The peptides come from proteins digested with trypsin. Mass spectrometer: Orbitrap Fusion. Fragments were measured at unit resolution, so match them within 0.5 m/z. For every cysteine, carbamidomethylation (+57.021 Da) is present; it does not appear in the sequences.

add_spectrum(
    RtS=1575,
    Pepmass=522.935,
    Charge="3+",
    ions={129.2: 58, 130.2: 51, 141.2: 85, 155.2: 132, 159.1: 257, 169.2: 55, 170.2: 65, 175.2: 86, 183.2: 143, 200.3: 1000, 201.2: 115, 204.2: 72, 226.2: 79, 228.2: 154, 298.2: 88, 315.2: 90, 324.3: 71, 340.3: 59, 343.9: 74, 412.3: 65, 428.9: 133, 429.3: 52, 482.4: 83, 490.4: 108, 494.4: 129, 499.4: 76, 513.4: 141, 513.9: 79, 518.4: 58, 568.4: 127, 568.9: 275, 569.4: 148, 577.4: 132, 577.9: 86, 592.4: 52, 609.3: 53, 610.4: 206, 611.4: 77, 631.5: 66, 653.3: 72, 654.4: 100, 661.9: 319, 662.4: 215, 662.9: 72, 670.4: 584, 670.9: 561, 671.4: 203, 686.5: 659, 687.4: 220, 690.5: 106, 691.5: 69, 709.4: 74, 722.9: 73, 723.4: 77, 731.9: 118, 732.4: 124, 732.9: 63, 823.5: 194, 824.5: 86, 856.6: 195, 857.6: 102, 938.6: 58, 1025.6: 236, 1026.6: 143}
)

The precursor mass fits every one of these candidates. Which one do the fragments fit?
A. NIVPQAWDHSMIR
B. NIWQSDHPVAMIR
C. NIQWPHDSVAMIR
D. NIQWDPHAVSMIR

NIWQSDHPVAMIR, choice B.

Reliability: high
Fragment matches: 159.1 is imm(W), 175.2 is y1, 200.3 is a2, 228.2 is b2, 343.9 is y6^2, 412.3 is y7^2, 490.4 is y4, 513.4 is y9^2, 568.4 is y10-H2O^2, 577.4 is y10^2, 631.5 is b11-H2O^2, 670.4 is y11^2, 686.5 is y6, 687.4 is y6 isotope, 823.5 is y7, 824.5 is y7 isotope, 938.6 is y8, 1025.6 is y9, 1026.6 is y9 isotope